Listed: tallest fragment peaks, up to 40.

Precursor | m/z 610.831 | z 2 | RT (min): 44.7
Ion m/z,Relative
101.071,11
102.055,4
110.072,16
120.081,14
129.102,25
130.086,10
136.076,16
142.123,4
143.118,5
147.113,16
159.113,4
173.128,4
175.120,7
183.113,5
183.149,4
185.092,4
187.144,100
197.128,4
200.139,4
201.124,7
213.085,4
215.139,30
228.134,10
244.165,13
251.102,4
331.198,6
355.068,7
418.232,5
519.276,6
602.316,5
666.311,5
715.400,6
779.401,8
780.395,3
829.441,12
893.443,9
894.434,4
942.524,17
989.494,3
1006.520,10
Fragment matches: 147.113 y1; 244.165 y2; 331.198 y3; 418.232 y4; 519.276 y5; 666.311 y6; 779.401 y7; 893.443 y8; 1006.520 y9; 215.139 b2; 129.102 y1-18; 130.086 y1-17; 715.400 y7-64; 829.441 y8-64; 942.524 y9-64; 989.494 y9-17; 197.128 b2-18; 187.144 a2; 602.316 prec-17^2+; 185.092 internal-SP; 200.139 internal-LN-28; 228.134 internal-LN
Likeliest peptide: TILNLM[Oxidation]TSSPK - 99%
Calculated monoisotopic mass: 1219.6482 Da | Matched intensity: 72% | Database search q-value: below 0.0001 | Precursor neutral mass: 1219.647 Da

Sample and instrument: Taxon: Drosophila melanogaster. Proteins were proteolysed with trypsin. The mass spectrometer used was Q Exactive, with HCD as the fragmentation method.